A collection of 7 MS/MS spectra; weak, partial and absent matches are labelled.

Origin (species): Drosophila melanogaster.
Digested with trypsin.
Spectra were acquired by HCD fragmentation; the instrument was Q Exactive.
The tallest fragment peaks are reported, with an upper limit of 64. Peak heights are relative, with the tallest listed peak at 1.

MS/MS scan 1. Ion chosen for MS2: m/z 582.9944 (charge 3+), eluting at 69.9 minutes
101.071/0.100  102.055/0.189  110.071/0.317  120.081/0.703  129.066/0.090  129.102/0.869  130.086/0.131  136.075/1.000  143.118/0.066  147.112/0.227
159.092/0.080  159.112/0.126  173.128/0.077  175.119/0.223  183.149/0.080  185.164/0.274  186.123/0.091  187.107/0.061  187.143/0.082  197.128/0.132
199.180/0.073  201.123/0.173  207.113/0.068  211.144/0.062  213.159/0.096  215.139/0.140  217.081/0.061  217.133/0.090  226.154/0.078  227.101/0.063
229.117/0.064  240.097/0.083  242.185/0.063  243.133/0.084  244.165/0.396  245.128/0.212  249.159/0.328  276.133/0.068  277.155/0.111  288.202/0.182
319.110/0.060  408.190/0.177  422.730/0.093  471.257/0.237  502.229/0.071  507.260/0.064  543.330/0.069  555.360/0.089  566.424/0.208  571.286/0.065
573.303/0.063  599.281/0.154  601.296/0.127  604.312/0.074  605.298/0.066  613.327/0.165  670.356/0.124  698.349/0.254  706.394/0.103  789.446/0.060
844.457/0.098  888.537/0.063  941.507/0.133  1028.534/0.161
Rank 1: GKLPFYVPPEGFAVPK as its M+1 isotope, probability 0.90
Identified fragments:
101.071/0.100 [?]  102.055/0.189 [imm(E)]  110.071/0.317 [?]  120.081/0.703 [imm(F)]  129.066/0.090 [?]  129.102/0.869 [y1-H2O+]  130.086/0.131 [y1-NH3+]  136.075/1.000 [imm(Y)]  143.118/0.066 [?]  147.112/0.227 [y1+]
159.092/0.080 [?]  159.112/0.126 [?]  173.128/0.077 [?]  175.119/0.223 [?]  183.149/0.080 [?]  185.164/0.274 [?]  186.123/0.091 [b2+]  187.107/0.061 [?]  187.143/0.082 [?]  197.128/0.132 [?]
199.180/0.073 [?]  201.123/0.173 [?]  207.113/0.068 [?]  211.144/0.062 [?]  213.159/0.096 [?]  215.139/0.140 [?]  217.081/0.061 [?]  217.133/0.090 [?]  226.154/0.078 [y2-H2O+]  227.101/0.063 [?]
229.117/0.064 [?]  240.097/0.083 [?]  242.185/0.063 [?]  243.133/0.084 [?]  244.165/0.396 [y2+]  245.128/0.212 [?]  249.159/0.328 [?]  276.133/0.068 [int GFA]  277.155/0.111 [?]  288.202/0.182 [?]
319.110/0.060 [?]  408.190/0.177 [int PFY]  422.730/0.093 [y8++]  471.257/0.237 [y9++]  502.229/0.071 [int PEGFA]  507.260/0.064 [int PFYV]  543.330/0.069 [b5+]  555.360/0.089 [?]  566.424/0.208 [?]  571.286/0.065 [?]
573.303/0.063 [?]  599.281/0.154 [int PPEGFA]  601.296/0.127 [int PEGFAV]  604.312/0.074 [int PFYVP]  605.298/0.066 [?]  613.327/0.165 [?]  670.356/0.124 [?]  698.349/0.254 [?]  706.394/0.103 [b6+]  789.446/0.060 [?]
844.457/0.098 [y8+]  888.537/0.063 [?]  941.507/0.133 [y9+]  1028.534/0.161 [?]

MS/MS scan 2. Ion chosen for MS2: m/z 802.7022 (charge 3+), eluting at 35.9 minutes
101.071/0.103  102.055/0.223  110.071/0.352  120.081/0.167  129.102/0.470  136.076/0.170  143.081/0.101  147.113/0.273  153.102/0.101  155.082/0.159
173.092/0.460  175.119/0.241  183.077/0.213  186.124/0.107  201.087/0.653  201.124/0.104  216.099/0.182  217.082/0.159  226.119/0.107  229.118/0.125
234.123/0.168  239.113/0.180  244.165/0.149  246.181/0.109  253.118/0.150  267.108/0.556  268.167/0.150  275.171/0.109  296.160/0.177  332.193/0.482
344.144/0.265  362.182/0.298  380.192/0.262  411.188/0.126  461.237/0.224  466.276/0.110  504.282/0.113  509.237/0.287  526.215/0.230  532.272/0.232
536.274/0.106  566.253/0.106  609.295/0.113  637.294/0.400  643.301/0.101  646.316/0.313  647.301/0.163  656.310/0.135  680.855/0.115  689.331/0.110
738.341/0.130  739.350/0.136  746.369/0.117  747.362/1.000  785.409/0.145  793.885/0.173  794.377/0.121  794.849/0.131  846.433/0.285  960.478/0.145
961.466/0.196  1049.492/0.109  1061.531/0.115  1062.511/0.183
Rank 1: EAIDDVNKNESETN[+0.9840]VTNAEGGAK, probability 0.35; or EAIDDVNKN[+0.9840]ESETNVTNAEGGAK, probability 0.30; or EAIDDVN[+0.9840]KNESETNVTNAEGGAK, probability 0.25
The peaks do not settle the modification site.
Identified fragments under the best match:
101.071/0.103 [?]  102.055/0.223 [a1+]  110.071/0.352 [?]  120.081/0.167 [?]  129.102/0.470 [y1-H2O+]  136.076/0.170 [?]  143.081/0.101 [?]  147.113/0.273 [y1+]  153.102/0.101 [?]  155.082/0.159 [?]
173.092/0.460 [a2+]  175.119/0.241 [?]  183.077/0.213 [b2-H2O+]  186.124/0.107 [?]  201.087/0.653 [b2+]  201.124/0.104 [y2-NH3+]  216.099/0.182 [int TN]  217.082/0.159 [int ES]  226.119/0.107 [?]  229.118/0.125 [int ID]
234.123/0.168 [?]  239.113/0.180 [?]  244.165/0.149 [?]  246.181/0.109 [?]  253.118/0.150 [?]  267.108/0.556 [?]  268.167/0.150 [?]  275.171/0.109 [y3+]  296.160/0.177 [b3-H2O+]  332.193/0.482 [y4+]
344.144/0.265 [int IDD]  362.182/0.298 [?]  380.192/0.262 [?]  411.188/0.126 [b4-H2O+]  461.237/0.224 [y5+]  466.276/0.110 [?]  504.282/0.113 [?]  509.237/0.287 [?]  526.215/0.230 [b5-H2O+]  532.272/0.232 [y6+]
536.274/0.106 [?]  566.253/0.106 [?]  609.295/0.113 [?]  637.294/0.400 [?]  643.301/0.101 [b6+]  646.316/0.313 [y7+]  647.301/0.163 [?]  656.310/0.135 [?]  680.855/0.115 [?]  689.331/0.110 [?]
738.341/0.130 [?]  739.350/0.136 [?]  746.369/0.117 [?]  747.362/1.000 [y8+]  785.409/0.145 [?]  793.885/0.173 [?]  794.377/0.121 [?]  794.849/0.131 [?]  846.433/0.285 [y9+]  960.478/0.145 [?]
961.466/0.196 [y10+]  1049.492/0.109 [?]  1061.531/0.115 [?]  1062.511/0.183 [y11+]

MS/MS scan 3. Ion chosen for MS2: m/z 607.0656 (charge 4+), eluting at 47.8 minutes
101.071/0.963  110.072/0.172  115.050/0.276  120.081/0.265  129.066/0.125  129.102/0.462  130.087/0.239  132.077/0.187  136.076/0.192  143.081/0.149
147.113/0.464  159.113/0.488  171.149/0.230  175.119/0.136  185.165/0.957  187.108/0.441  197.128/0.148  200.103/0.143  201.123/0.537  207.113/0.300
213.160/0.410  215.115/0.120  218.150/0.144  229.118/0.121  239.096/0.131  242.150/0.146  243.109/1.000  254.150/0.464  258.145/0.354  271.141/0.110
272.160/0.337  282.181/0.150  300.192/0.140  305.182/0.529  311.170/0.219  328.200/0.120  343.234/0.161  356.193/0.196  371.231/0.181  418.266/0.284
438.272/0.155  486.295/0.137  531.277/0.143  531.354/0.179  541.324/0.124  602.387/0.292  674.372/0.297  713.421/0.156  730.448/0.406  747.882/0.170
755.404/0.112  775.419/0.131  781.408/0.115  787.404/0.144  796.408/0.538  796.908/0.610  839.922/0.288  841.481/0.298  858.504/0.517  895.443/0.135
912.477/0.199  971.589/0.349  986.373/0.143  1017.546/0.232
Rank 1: LDNASLM[+15.9949]YERGGQLQQALLSAK as its M+3 isotope, probability 0.65; or LDN[+0.9840]ASLM[+15.9949]YERGGQLQQALLSAK as its M+2 isotope, probability 0.20
The extra dalton could be deamidation or an isotope peak.
Identified fragments under the best match:
101.071/0.963 [imm(Q)]  110.072/0.172 [?]  115.050/0.276 [?]  120.081/0.265 [?]  129.066/0.125 [?]  129.102/0.462 [y1-H2O+]  130.087/0.239 [y1-NH3+]  132.077/0.187 [?]  136.076/0.192 [imm(Y)]  143.081/0.149 [?]
147.113/0.464 [y1+]  159.113/0.488 [?]  171.149/0.230 [?]  175.119/0.136 [?]  185.165/0.957 [?]  187.108/0.441 [?]  197.128/0.148 [?]  200.103/0.143 [?]  201.123/0.537 [a2+]  207.113/0.300 [?]
213.160/0.410 [?]  215.115/0.120 [?]  218.150/0.144 [y2+]  229.118/0.121 [b2+]  239.096/0.131 [?]  242.150/0.146 [?]  243.109/1.000 [int GGQ]  254.150/0.464 [int ASL-H2O]  258.145/0.354 [?]  271.141/0.110 [?]
272.160/0.337 [int ASL]  282.181/0.150 [?]  300.192/0.140 [?]  305.182/0.529 [y3+]  311.170/0.219 [?]  328.200/0.120 [?]  343.234/0.161 [?]  356.193/0.196 [int GGQL]  371.231/0.181 [?]  418.266/0.284 [y4+]
438.272/0.155 [?]  486.295/0.137 [y9++]  531.277/0.143 [?]  531.354/0.179 [y5+]  541.324/0.124 [y10-H2O++]  602.387/0.292 [y6+]  674.372/0.297 [?]  713.421/0.156 [y7-NH3+]  730.448/0.406 [y7+]  747.882/0.170 [?]
755.404/0.112 [?]  775.419/0.131 [?]  781.408/0.115 [?]  787.404/0.144 [?]  796.408/0.538 [?]  796.908/0.610 [?]  839.922/0.288 [?]  841.481/0.298 [y8-NH3+]  858.504/0.517 [y8+]  895.443/0.135 [?]
912.477/0.199 [?]  971.589/0.349 [y9+]  986.373/0.143 [?]  1017.546/0.232 [?]

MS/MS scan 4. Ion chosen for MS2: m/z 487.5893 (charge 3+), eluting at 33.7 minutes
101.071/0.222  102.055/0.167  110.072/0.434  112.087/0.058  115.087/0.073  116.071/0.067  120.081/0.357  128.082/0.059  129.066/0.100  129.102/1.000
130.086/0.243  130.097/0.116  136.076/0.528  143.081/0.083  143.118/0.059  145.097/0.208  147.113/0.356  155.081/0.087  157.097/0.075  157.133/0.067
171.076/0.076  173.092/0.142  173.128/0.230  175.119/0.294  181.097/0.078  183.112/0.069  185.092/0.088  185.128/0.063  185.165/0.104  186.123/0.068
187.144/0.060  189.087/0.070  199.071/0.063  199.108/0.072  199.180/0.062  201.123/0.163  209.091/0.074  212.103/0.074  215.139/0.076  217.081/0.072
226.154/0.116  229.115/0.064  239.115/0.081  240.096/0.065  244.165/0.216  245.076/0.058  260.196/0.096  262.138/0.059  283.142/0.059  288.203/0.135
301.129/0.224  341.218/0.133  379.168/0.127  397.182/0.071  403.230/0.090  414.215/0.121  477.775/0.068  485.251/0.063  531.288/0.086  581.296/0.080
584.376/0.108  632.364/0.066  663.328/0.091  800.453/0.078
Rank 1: YHIAQSQEDLKK as its M+1 isotope, probability 0.70
Identified fragments:
101.071/0.222 [imm(Q)]  102.055/0.167 [imm(E)]  110.072/0.434 [imm(H)]  112.087/0.058 [?]  115.087/0.073 [?]  116.071/0.067 [?]  120.081/0.357 [?]  128.082/0.059 [?]  129.066/0.100 [?]  129.102/1.000 [y1-H2O+]
130.086/0.243 [y1-NH3+]  130.097/0.116 [?]  136.076/0.528 [imm(Y)]  143.081/0.083 [?]  143.118/0.059 [?]  145.097/0.208 [?]  147.113/0.356 [y1+]  155.081/0.087 [?]  157.097/0.075 [?]  157.133/0.067 [?]
171.076/0.076 [?]  173.092/0.142 [?]  173.128/0.230 [?]  175.119/0.294 [?]  181.097/0.078 [?]  183.112/0.069 [?]  185.092/0.088 [?]  185.128/0.063 [?]  185.165/0.104 [?]  186.123/0.068 [?]
187.144/0.060 [?]  189.087/0.070 [?]  199.071/0.063 [?]  199.108/0.072 [?]  199.180/0.062 [?]  201.123/0.163 [?]  209.091/0.074 [?]  212.103/0.074 [?]  215.139/0.076 [?]  217.081/0.072 [?]
226.154/0.116 [?]  229.115/0.064 [?]  239.115/0.081 [?]  240.096/0.065 [?]  244.165/0.216 [?]  245.076/0.058 [?]  260.196/0.096 [?]  262.138/0.059 [?]  283.142/0.059 [?]  288.203/0.135 [?]
301.129/0.224 [b2+]  341.218/0.133 [?]  379.168/0.127 [?]  397.182/0.071 [?]  403.230/0.090 [?]  414.215/0.121 [b3+]  477.775/0.068 [?]  485.251/0.063 [b4+]  531.288/0.086 [?]  581.296/0.080 [?]
584.376/0.108 [?]  632.364/0.066 [y5+]  663.328/0.091 [?]  800.453/0.078 [?]

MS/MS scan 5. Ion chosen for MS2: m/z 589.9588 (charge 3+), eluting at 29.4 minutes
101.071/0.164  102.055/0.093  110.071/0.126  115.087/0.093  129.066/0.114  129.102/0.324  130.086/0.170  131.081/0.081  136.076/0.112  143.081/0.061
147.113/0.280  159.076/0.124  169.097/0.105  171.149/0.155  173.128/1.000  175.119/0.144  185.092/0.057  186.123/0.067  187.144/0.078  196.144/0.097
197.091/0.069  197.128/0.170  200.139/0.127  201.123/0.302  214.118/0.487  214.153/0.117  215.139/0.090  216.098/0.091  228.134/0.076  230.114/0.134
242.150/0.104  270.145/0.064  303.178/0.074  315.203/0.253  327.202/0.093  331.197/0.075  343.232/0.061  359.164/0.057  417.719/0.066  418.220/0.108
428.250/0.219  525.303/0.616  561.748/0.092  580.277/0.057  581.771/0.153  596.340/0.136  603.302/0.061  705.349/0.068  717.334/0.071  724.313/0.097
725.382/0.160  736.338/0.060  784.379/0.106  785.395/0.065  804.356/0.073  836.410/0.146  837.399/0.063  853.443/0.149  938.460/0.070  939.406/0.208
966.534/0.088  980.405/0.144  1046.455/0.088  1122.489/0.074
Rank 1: SLSAAVNHN[+0.9840]NTTAGNPAK, probability 0.15; or SLSAAVN[+0.9840]HNNTTAGNPAK, probability 0.15; or SLSAAVNHNN[+0.9840]TTAGNPAK, probability 0.15; or SLSAAVNHNNTTAGN[+0.9840]PAK, probability 0.10
The peaks do not settle the modification site.
Identified fragments under the best match:
101.071/0.164 [?]  102.055/0.093 [?]  110.071/0.126 [imm(H)]  115.087/0.093 [?]  129.066/0.114 [?]  129.102/0.324 [y1-H2O+]  130.086/0.170 [y1-NH3+]  131.081/0.081 [?]  136.076/0.112 [?]  143.081/0.061 [?]
147.113/0.280 [y1+]  159.076/0.124 [?]  169.097/0.105 [?]  171.149/0.155 [?]  173.128/1.000 [a2+]  175.119/0.144 [?]  185.092/0.057 [?]  186.123/0.067 [?]  187.144/0.078 [?]  196.144/0.097 [?]
197.091/0.069 [?]  197.128/0.170 [?]  200.139/0.127 [y2-H2O+]  201.123/0.302 [b2+]  214.118/0.487 [?]  214.153/0.117 [?]  215.139/0.090 [?]  216.098/0.091 [?]  228.134/0.076 [?]  230.114/0.134 [int SAA]
242.150/0.104 [int AAV]  270.145/0.064 [b3-H2O+]  303.178/0.074 [?]  315.203/0.253 [y3+]  327.202/0.093 [?]  331.197/0.075 [?]  343.232/0.061 [?]  359.164/0.057 [?]  417.719/0.066 [?]  418.220/0.108 [?]
428.250/0.219 [?]  525.303/0.616 [?]  561.748/0.092 [?]  580.277/0.057 [?]  581.771/0.153 [?]  596.340/0.136 [?]  603.302/0.061 [?]  705.349/0.068 [y14++]  717.334/0.071 [?]  724.313/0.097 [?]
725.382/0.160 [?]  736.338/0.060 [?]  784.379/0.106 [y16++]  785.395/0.065 [?]  804.356/0.073 [?]  836.410/0.146 [?]  837.399/0.063 [?]  853.443/0.149 [?]  938.460/0.070 [?]  939.406/0.208 [?]
966.534/0.088 [?]  980.405/0.144 [?]  1046.455/0.088 [?]  1122.489/0.074 [?]

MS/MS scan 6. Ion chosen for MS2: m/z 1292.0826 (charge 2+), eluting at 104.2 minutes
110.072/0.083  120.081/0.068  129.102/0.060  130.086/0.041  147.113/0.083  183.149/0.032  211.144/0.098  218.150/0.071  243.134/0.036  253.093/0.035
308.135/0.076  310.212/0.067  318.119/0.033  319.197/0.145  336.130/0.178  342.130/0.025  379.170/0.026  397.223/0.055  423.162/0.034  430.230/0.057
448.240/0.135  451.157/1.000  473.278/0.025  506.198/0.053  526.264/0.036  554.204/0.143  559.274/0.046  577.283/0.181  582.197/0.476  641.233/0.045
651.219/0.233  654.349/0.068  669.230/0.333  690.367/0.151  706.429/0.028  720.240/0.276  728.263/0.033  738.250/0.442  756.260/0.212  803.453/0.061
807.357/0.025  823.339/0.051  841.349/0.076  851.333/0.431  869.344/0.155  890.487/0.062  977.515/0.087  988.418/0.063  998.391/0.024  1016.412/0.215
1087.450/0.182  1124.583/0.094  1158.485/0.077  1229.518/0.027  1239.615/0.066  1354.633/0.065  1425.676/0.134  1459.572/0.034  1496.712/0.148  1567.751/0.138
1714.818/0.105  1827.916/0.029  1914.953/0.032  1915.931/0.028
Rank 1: SQ[-17.0265]HDMSSLFAAADDFSSLLEETAK, probability 0.40; or Q[-17.0265]SHDMSSLFAAADDFSSLLEETAK, probability 0.30
Two adjacent residues could be the other way round.
Identified fragments under the best match:
110.072/0.083 [imm(H)]  120.081/0.068 [imm(F)]  129.102/0.060 [y1-H2O+]  130.086/0.041 [y1-NH3+]  147.113/0.083 [y1+]  183.149/0.032 [?]  211.144/0.098 [?]  218.150/0.071 [y2+]  243.134/0.036 [int LE]  253.093/0.035 [int HD]
308.135/0.076 [a3+]  310.212/0.067 [?]  318.119/0.033 [b3-H2O+]  319.197/0.145 [y3+]  336.130/0.178 [b3+]  342.130/0.025 [?]  379.170/0.026 [?]  397.223/0.055 [?]  423.162/0.034 [a4+]  430.230/0.057 [y4-H2O+]
448.240/0.135 [y4+]  451.157/1.000 [b4+]  473.278/0.025 [?]  506.198/0.053 [?]  526.264/0.036 [?]  554.204/0.143 [a5+]  559.274/0.046 [y5-H2O+]  577.283/0.181 [y5+]  582.197/0.476 [b5+]  641.233/0.045 [a6+]
651.219/0.233 [b6-H2O+]  654.349/0.068 [?]  669.230/0.333 [b6+]  690.367/0.151 [y6+]  706.429/0.028 [?]  720.240/0.276 [?]  728.263/0.033 [a7+]  738.250/0.442 [b7-H2O+]  756.260/0.212 [b7+]  803.453/0.061 [y7+]
807.357/0.025 [?]  823.339/0.051 [?]  841.349/0.076 [a8+]  851.333/0.431 [b8-H2O+]  869.344/0.155 [b8+]  890.487/0.062 [y8+]  977.515/0.087 [y9+]  988.418/0.063 [a9+]  998.391/0.024 [?]  1016.412/0.215 [b9+]
1087.450/0.182 [b10+]  1124.583/0.094 [y10+]  1158.485/0.077 [b11+]  1229.518/0.027 [b12+]  1239.615/0.066 [y11+]  1354.633/0.065 [y12+]  1425.676/0.134 [y13+]  1459.572/0.034 [b14+]  1496.712/0.148 [y14+]  1567.751/0.138 [y15+]
1714.818/0.105 [y16+]  1827.916/0.029 [y17+]  1914.953/0.032 [?]  1915.931/0.028 [?]

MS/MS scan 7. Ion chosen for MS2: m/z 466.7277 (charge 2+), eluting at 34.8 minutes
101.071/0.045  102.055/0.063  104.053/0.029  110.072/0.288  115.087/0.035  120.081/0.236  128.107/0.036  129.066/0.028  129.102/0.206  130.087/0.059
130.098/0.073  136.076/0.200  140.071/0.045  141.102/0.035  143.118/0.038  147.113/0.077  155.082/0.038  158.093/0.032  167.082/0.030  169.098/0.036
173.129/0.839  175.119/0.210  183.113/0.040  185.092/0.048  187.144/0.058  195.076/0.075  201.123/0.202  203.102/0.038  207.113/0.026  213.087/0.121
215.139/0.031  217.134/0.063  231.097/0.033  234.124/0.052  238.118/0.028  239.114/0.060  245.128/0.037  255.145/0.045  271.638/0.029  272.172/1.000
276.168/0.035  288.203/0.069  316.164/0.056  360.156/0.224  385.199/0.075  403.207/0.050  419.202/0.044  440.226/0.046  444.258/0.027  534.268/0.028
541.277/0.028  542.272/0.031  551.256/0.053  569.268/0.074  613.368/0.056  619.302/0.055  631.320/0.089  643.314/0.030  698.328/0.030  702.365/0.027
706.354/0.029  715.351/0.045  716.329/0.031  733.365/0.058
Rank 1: ETAPFDPR, probability 0.98
Identified fragments:
101.071/0.045 [?]  102.055/0.063 [a1+]  104.053/0.029 [?]  110.072/0.288 [?]  115.087/0.035 [?]  120.081/0.236 [imm(F)]  128.107/0.036 [?]  129.066/0.028 [?]  129.102/0.206 [?]  130.087/0.059 [?]
130.098/0.073 [?]  136.076/0.200 [?]  140.071/0.045 [?]  141.102/0.035 [?]  143.118/0.038 [?]  147.113/0.077 [?]  155.082/0.038 [?]  158.093/0.032 [y1-NH3+]  167.082/0.030 [?]  169.098/0.036 [?]
173.129/0.839 [?]  175.119/0.210 [y1+]  183.113/0.040 [?]  185.092/0.048 [?]  187.144/0.058 [?]  195.076/0.075 [?]  201.123/0.202 [?]  203.102/0.038 [a2+]  207.113/0.026 [?]  213.087/0.121 [b2-H2O+]
215.139/0.031 [?]  217.134/0.063 [?]  231.097/0.033 [b2+]  234.124/0.052 [?]  238.118/0.028 [?]  239.114/0.060 [?]  245.128/0.037 [?]  255.145/0.045 [y2-NH3+]  271.638/0.029 [?]  272.172/1.000 [y2+]
276.168/0.035 [?]  288.203/0.069 [?]  316.164/0.056 [y5++]  360.156/0.224 [int PFD]  385.199/0.075 [?]  403.207/0.050 [?]  419.202/0.044 [?]  440.226/0.046 [?]  444.258/0.027 [?]  534.268/0.028 [y4+]
541.277/0.028 [?]  542.272/0.031 [?]  551.256/0.053 [?]  569.268/0.074 [?]  613.368/0.056 [?]  619.302/0.055 [?]  631.320/0.089 [y5+]  643.314/0.030 [?]  698.328/0.030 [?]  702.365/0.027 [?]
706.354/0.029 [?]  715.351/0.045 [?]  716.329/0.031 [?]  733.365/0.058 [?]